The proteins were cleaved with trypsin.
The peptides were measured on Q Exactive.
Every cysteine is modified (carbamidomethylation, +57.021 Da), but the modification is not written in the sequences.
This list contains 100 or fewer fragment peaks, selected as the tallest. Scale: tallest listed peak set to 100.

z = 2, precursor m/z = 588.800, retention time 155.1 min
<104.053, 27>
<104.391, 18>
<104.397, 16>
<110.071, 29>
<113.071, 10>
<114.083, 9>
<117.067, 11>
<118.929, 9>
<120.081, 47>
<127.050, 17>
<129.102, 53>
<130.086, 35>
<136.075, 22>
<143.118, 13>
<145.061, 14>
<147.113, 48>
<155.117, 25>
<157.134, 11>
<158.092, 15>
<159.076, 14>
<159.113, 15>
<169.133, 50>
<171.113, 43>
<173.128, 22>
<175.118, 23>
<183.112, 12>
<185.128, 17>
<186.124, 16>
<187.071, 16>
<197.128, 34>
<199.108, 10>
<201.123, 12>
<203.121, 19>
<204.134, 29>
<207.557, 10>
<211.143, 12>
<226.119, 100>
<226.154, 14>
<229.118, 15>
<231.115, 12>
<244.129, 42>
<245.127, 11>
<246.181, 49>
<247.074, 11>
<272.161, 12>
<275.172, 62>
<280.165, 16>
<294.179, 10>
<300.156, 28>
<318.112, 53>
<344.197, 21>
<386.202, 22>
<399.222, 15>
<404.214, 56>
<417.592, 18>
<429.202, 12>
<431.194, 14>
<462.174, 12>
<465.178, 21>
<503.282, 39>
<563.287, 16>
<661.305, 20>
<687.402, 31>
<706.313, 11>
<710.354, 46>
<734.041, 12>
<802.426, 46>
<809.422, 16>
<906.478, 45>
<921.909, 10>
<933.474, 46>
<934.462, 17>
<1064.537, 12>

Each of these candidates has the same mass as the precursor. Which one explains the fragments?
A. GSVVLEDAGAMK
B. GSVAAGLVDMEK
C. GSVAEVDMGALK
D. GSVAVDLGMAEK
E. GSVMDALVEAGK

Pick E, GSVMDALVEAGK.

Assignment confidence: 0.99
Fragment annotation: 104.053 (imm M); 117.067 (a2); 127.050 (b2-H2O); 129.102 (y1-H2O); 130.086 (y1-NH3); 145.061 (b2); 147.113 (y1); 186.124 (y2-H2O); 204.134 (y2); 226.119 (b3-H2O); 244.129 (b3); 275.172 (y3); 300.156 (internal-DAL); 318.112 (internal-MDA); 386.202 (y4-H2O); 399.222 (internal-DALV); 404.214 (y4); 431.194 (internal-MDAL); 503.282 (y5); 687.402 (y7); 802.426 (y8); 933.474 (y9)